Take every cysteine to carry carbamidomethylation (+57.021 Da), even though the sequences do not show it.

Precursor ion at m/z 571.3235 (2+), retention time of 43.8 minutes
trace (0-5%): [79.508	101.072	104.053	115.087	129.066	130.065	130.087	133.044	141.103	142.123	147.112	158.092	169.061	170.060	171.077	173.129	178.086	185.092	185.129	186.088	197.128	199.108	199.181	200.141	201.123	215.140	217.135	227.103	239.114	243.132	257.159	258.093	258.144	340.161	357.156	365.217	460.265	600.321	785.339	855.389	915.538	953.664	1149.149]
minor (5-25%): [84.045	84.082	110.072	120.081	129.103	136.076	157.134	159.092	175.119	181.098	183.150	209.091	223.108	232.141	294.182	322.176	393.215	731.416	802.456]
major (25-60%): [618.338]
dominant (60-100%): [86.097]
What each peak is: {"175.119": "y1", "460.265": "y3", "618.338": "y5", "731.416": "y6", "802.456": "y7", "915.538": "y8", "227.103": "b2", "158.092": "y1-NH3", "257.159": "y2-NH3", "600.321": "y5-H2O", "209.091": "b2-H2O", "322.176": "b3-H2O", "393.215": "b4-H2O", "199.108": "a2", "157.134": "internal IA-CO", "185.129": "internal IA", "84.045": "immonium E-H2O", "86.097": "immonium L/I", "159.092": "immonium W"}
Rank 1: EPIALGTWVR (near certain)
Modifications: none | Precursor mass error: +2.9 ppm | Matched intensity: 60% | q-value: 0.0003 | Protein: Agrin (Agrn, A2ASQ1) | Residues: 1599-1608 | Species: Mus musculus | Neutral mass: 1140.632 Da

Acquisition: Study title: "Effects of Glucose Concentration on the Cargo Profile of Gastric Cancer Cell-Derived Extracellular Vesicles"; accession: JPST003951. The sample under study is from Mus musculus. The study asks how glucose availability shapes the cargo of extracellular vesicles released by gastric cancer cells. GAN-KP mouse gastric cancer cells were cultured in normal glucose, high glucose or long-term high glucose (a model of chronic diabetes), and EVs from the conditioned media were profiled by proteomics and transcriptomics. Recorded for this sample: strain: GAN-KP gastric cancer cells; material: extracellular vesicles from conditioned medium. Digested with trypsin. Recorded on Q Exactive.